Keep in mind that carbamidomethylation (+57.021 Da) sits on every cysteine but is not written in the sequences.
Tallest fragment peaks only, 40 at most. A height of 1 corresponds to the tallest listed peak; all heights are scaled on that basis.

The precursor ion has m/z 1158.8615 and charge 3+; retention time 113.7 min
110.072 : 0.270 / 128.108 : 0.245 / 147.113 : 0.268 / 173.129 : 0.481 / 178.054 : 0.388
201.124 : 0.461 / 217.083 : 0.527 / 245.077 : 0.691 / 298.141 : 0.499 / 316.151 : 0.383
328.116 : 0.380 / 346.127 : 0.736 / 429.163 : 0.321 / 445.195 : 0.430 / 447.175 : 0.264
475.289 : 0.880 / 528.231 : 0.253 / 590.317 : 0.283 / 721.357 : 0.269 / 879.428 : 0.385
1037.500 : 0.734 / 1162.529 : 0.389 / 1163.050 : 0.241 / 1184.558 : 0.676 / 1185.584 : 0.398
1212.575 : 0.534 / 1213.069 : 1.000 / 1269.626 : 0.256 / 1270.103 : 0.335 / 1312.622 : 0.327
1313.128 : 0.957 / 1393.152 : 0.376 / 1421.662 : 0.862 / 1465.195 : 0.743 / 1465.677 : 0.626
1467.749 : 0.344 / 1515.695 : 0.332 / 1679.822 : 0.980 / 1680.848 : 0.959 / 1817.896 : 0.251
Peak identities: 110.072 is immonium H, 147.113 is y1, 173.129 is a2, 201.124 is b2, 217.083 is internal TD, 245.077 is internal DE, 298.141 is b3-H2O, 316.151 is b3, 328.116 is internal TDE-H2O, 346.127 is internal TDE, 445.195 is b4, 447.175 is internal TDET, 475.289 is y4, 528.231 is b5-H2O, 590.317 is y5, 721.357 is y6, 879.428 is y8, 1037.500 is y10, 1162.529 is y21^2, 1184.558 is y11, 1213.069 is y22^2, 1269.626 is y23^2, 1313.128 is y24^2, 1393.152 is y25^2, 1421.662 is y26^2, 1467.749 is y14, 1515.695 is y28^2, 1679.822 is y16
Likeliest peptide: VTDETSGCSLTCAQ(deam)FHPDGLIFGTGTMDSQIK - 70% or VTDETSGCSLTCAQFHPDGLIFGTGTMDSQIK at M+1 - 5%
Observed mass: 3473.563 Da

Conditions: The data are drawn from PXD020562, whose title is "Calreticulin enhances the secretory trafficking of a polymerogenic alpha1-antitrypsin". Sample source (organism): Homo sapiens. Recorded for this sample: strain: Huh7.5; material: hepatoma cells; treatment: transfected with eYFP-ATZ; extract: GFP-Trap pull-down of eYFP-ATZ. Protein digestion was performed with trypsin. MS2 fragmentation method: HCD.